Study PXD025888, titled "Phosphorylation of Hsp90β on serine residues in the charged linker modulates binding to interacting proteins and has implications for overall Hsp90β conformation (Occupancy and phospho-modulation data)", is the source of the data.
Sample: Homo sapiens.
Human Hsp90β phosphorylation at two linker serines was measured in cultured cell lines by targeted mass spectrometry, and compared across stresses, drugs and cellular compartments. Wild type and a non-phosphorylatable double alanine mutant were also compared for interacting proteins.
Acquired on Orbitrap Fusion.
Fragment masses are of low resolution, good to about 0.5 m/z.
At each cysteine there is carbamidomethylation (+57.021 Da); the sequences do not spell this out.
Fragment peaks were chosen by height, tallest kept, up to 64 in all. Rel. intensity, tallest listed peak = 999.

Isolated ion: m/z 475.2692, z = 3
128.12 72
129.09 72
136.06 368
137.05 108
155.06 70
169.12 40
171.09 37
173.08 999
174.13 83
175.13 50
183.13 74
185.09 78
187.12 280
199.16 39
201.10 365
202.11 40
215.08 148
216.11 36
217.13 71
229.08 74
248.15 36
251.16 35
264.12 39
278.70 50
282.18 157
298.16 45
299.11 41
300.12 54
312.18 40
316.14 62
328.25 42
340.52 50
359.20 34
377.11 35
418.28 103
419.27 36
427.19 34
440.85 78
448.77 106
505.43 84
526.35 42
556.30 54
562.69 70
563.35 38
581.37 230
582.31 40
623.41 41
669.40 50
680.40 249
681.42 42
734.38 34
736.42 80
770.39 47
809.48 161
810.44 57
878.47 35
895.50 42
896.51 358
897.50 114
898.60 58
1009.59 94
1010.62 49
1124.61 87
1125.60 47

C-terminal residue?
Arginine, symbol R.

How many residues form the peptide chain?
Length: 12 residues.

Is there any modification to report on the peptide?
Yes. To be listed: a heavy SILAC label on K10 and a heavy SILAC label on R12.

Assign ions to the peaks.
{"185.09": "y1", "282.18": "y2", "418.28": "y3", "581.37": "y4", "680.40": "y5", "809.48": "y6", "896.51": "y7", "448.77": "y7²⁺", "1009.59": "y8", "505.43": "y8²⁺", "1124.61": "y9", "201.10": "b2", "300.12": "b3", "264.12": "y2-H2O", "878.47": "y7-H2O", "183.13": "b2-H2O", "173.08": "a2", "136.06": "immonium Y", "419.27": "y3 M+1", "582.31": "y4 M+1", "681.42": "y5 M+1", "810.44": "y6 M+1", "897.50": "y7 M+1", "1010.62": "y8 M+1"}

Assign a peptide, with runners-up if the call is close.
#1 TVVDLSEVYK[Label:13C(6)15N(2)]PR[Label:13C(6)15N(4)] (99%)

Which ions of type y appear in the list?
y1, y2, y3, y4, y5, y6, y7, y8 and y9.

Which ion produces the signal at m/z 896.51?
m/z 896.51 represents y7, namely the last 7 residues (SEVYKPR), charge 1+.

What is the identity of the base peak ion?
What appears at m/z 173.08 is a2, namely the first 2 residues (TV), charge 1+, minus CO.